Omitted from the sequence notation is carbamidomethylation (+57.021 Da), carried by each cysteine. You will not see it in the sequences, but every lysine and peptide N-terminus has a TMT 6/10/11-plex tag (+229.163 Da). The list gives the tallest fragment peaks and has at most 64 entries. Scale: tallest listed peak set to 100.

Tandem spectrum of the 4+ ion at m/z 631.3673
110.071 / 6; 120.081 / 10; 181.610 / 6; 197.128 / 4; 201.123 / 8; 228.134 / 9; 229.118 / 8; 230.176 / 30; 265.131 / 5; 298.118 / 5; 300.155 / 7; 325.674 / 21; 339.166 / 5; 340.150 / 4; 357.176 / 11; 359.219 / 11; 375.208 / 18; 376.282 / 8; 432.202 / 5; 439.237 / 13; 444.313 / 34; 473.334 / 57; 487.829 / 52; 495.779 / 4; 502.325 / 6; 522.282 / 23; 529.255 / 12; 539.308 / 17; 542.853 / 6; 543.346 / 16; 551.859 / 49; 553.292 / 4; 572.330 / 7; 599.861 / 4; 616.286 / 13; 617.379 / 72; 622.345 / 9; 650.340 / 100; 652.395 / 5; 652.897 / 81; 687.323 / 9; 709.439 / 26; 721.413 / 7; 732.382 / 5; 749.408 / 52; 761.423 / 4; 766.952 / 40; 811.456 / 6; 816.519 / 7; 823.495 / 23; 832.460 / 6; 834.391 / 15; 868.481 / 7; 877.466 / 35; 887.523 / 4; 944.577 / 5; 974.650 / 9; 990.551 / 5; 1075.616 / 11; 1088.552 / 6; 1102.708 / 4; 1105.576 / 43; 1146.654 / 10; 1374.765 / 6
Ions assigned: y1 376.282 | y2 473.334 | y4^2 444.313 | y5 974.650 | y5^2 487.829 | y6 1102.708 | y6^2 551.859 | y7^2 617.379 | y8^2 652.897 | y9^2 709.439 | y10^2 766.952 | y11^2 823.495 | y12^2 887.523 | b1 359.219 | b2 522.282 | b3 650.340 | b4 749.408 | b5 877.466 | b6 990.551 | b7 1105.576 | y6-H2O^2 542.853 | y6-NH3^2 543.346 | b4-NH3 732.382 | b7-NH3 1088.552 | a3 622.345 | a4 721.413 | int. LD-CO 201.123 | int. QV 228.134 | int. LD 229.118 | int. SGK 502.325
Top hit: EYQVQLDIAMQSGKPK [99%]
Mods: only the fixed ones | Chemical formula: C104[13C]12H191N24[15N]3O32S | Precursor error: +8.6 ppm | Share of listed intensity explained: 73% | Cleavages seen: 14 of 15 | Precursor neutral mass: 2521.440 Da

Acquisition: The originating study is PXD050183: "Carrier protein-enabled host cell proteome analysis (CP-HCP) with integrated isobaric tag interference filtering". The specimen is from Escherichia coli. Conditions of this sample: strain: DH5-alpha; material: cell lysate digest; medium: LB broth. The protease used was trypsin. Data were collected with HCD fragmentation on Orbitrap Fusion.